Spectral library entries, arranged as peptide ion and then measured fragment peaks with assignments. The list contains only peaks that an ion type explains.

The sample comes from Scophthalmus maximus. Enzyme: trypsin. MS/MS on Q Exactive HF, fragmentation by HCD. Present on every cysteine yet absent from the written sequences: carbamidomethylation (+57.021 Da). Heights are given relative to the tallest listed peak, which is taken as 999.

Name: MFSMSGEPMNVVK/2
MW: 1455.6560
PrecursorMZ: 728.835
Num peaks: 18
120.081 299 imm. F
129.102 250 y1-H2O
130.087 110 y1-NH3
147.112 238 y1
191.086 130 internal SM-CO
219.081 135 internal SM
246.183 105 y2
251.121 999 a2
279.117 369 b2
348.138 268 b3-H2O
366.148 383 b3
442.214 110 internal PMNV
687.386 719 y6
816.434 109 y7
873.449 443 y8
960.481 786 y9
1091.521 292 y10
1178.554 764 y11
Confidence: 99%